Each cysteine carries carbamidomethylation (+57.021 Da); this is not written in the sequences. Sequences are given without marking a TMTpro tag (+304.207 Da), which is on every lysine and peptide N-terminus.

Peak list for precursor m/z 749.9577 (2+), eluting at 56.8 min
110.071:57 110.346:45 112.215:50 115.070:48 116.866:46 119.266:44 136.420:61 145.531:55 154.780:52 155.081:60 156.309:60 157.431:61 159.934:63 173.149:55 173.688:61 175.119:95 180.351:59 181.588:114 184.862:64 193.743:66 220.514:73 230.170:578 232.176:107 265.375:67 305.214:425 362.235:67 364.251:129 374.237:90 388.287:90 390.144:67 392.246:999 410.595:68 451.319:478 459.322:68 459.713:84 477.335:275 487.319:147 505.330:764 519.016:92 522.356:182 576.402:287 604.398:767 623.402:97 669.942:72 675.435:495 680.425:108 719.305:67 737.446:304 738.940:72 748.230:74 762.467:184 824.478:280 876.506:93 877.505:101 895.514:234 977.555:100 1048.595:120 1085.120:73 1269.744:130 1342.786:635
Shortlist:
#1 SLVASGGTAK [0.99]
PTMs: only the fixed ones
Molecular formula: C53[13C]14H117N13[15N]4O20
Calculated mass: 1497.9012 Da
Precursor error: -0.2 ppm
Cleavages seen: 9 of 9
Source protein: Bifunctional purine biosynthesis protein ATIC (Atic, Q9CWJ9)
Taxon: Mus musculus
Order taken from the database: none
Ions assigned: 305.214 is cleaved tag; 364.251 is a1; 392.246 is b1; 451.319 is y1; 477.335 is a2; 487.319 is b2-H2O; 505.330 is b2; 522.356 is y2; 576.402 is a3; 604.398 is b3; 623.402 is y3; 675.435 is b4; 680.425 is y4; 737.446 is y5; 762.467 is b5; 824.478 is y6; 876.506 is b7; 877.505 is y7-H2O; 895.514 is y7; 977.555 is b8; 1048.595 is b9

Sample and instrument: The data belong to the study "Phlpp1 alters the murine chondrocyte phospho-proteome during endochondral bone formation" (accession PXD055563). Species: Mus musculus. Sample details: material: chondrocytes; extract: total protein (unenriched); fraction: 01. Proteolysis: trypsin. The instrument was Orbitrap Fusion Lumos.